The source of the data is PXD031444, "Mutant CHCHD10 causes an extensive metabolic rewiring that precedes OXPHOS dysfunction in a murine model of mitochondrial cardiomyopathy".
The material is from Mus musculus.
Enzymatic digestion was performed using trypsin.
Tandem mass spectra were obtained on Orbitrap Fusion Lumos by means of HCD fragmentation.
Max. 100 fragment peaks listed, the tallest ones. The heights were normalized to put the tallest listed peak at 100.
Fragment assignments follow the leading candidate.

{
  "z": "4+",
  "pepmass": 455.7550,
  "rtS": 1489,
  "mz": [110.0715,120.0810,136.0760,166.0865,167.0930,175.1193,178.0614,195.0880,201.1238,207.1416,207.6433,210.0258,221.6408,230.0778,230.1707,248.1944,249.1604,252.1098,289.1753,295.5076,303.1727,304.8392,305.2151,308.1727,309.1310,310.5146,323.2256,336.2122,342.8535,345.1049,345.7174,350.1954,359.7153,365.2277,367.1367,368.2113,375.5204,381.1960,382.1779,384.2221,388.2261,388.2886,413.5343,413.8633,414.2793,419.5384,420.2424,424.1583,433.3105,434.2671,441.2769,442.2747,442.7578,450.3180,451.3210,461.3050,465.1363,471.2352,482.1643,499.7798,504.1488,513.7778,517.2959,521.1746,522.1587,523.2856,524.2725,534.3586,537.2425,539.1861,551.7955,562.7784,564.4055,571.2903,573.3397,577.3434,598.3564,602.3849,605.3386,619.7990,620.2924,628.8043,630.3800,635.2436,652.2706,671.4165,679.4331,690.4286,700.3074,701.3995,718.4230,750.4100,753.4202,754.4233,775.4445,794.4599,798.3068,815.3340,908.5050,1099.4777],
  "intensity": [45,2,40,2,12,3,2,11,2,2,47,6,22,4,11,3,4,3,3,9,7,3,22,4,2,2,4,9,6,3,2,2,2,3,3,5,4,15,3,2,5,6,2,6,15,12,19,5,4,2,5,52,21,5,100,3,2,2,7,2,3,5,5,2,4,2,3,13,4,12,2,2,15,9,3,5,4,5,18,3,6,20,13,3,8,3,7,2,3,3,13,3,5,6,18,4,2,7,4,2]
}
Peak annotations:
ion	m/z
y1 +K[TMTpro]	451.3210
y2 +I	564.4055
y3 +D	679.4331
y4 +D	794.4599
y5 +N	908.5050
y6++ +H	523.2856
y7++ +G	551.7955
b1 +[TMTpro]-H	442.2747
b1++	221.6408
b2 +Y	605.3386
b2++	303.1727
b3 +L	718.4230
b3++	359.7153
b4 +G	775.4445
b4++	388.2261
b5+++ +H	304.8392
b6++ +N	513.7778
b6+++	342.8535
b7++ +D	571.2903
b7+++	381.1960
b8++ +D	628.8043
b8+++	419.5384
y1-H2O	433.3105
b7-NH3++	562.7784
b8-H2O++	619.7990
b8-NH3++	620.2924
a1	414.2793
a2	577.3434
a3	690.4286
internal-GH-CO	167.0930
internal-GH	195.0880
internal-ND	230.0778
internal-HN	252.1098
internal-LGH	308.1727
internal-GHN	309.1310
internal-NDD	345.1049
internal-HND	367.1367
internal-GHND	424.1583
internal-YLGH	471.2352
internal-HNDD	482.1643
H immonium	110.0715
Y immonium	136.0760
whole tag	305.2151
Best candidate: [TMTpro]-HYLGHNDDIK[TMTpro], 0.99
PTMs: a TMTpro tag on the N-terminus and a TMTpro tag on K10; Monoisotopic mass: 1818.9874 Da; Share of listed intensity explained: 63%; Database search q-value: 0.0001; From protein: Echinoderm microtubule-associated protein-like 2 (Eml2, Q7TNG5); Residues: 100-109; Species: Mus musculus; Measured neutral mass: 1818.991 Da